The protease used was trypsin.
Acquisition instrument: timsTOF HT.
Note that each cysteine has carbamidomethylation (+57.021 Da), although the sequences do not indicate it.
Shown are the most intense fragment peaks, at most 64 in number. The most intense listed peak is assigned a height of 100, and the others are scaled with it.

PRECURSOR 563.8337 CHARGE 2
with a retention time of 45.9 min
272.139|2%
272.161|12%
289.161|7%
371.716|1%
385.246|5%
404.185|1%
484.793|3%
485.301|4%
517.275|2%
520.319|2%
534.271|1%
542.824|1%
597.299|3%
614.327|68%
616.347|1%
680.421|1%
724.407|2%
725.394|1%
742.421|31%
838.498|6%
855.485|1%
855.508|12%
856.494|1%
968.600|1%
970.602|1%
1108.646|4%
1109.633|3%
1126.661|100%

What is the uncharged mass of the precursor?
Subtract 1.00728 from the m/z and multiply the result by 2: 1125.653 Da.

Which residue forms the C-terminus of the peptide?
The residue is arginine (R).

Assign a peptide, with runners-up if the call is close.
#1 SALLKPLDNR | 0.99

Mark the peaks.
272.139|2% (y_2-NH3+)
272.161|12% (b_3+)
289.161|7% (y_2+)
371.716|1% (y_6++)
385.246|5% (b_4+)
404.185|1% (y_3+)
484.793|3% (y_8++)
485.301|4% (?)
517.275|2% (y_4+)
520.319|2% (y_9++)
534.271|1% (?)
542.824|1% (?)
597.299|3% (y_5-NH3+)
614.327|68% (y_5+)
616.347|1% (?)
680.421|1% (?)
724.407|2% (y_6-H2O+)
725.394|1% (y_6-NH3+)
742.421|31% (y_6+)
838.498|6% (b_8+)
855.485|1% (?)
855.508|12% (y_7+)
856.494|1% (?)
968.600|1% (y_8+)
970.602|1% (?)
1108.646|4% (?)
1109.633|3% (?)
1126.661|100% (precursor+)

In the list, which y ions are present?
y2, y3, y4, y5, y6, y7, y8 and y9.

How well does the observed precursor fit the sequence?
Using the theoretical m/z of 563.8326, one obtains an error of +2.0 ppm.

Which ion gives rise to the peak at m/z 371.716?
It is y_6++ at m/z 371.716: the last 6 residues (KPLDNR), charge 2+.

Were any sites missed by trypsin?
No missed sites.